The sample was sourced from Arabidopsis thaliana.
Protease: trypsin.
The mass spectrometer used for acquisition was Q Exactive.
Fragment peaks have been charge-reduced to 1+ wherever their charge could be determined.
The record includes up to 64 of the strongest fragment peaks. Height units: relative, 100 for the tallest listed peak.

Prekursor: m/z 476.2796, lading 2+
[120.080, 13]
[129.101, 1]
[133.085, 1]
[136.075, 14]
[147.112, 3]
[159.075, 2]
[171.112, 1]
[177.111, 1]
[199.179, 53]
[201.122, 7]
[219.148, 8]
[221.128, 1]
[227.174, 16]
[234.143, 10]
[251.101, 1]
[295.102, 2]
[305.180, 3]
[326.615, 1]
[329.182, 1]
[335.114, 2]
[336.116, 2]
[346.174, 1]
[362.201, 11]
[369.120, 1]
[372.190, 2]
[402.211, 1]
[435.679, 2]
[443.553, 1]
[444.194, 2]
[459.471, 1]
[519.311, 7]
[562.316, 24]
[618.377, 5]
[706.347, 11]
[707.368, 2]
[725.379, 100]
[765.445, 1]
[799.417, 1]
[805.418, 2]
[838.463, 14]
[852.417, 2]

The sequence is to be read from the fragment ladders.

The precursor m/z of 476.2796 at charge 2+ translates to a neutral mass of 950.545 Da.

y ladder from the C-terminus, baseline water + proton = 19.018:
y1 147.112: +128.094 = K
y2 234.143: +87.031 = S
y3 305.180: +71.037 = A
y4 362.201: +57.021 = G
y6 562.316: +200.115 = a gap that could be L/I + S, or T + V
y7 725.379: +163.063 = Y
y8 838.463: +113.084 = L/I
From the last y ion up to MH+: 113.09 = L/I

So far the sequence reads LLY(200.115 Da)GASK, with masses in place of the unread parts. Read L as L or I.

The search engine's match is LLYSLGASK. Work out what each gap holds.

200.115 Da is SL, whose residues add up to 200.116.
The whole peptide comes to 950.544 Da, against 950.545 measured.

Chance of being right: 99%
Peak identities:
m/z 129.101: y1-H2O
m/z 136.075: imm(Y)
m/z 147.112: y1
m/z 159.075: int. AS
m/z 171.112: int. LG
m/z 199.179: a2
m/z 201.122: int. SL
m/z 227.174: b2
m/z 234.143: y2
m/z 251.101: int. YS
m/z 305.180: y3
m/z 329.182: int. SLGA
m/z 362.201: y4
m/z 562.316: y6
m/z 707.368: y7-H2O
m/z 725.379: y7
m/z 838.463: y8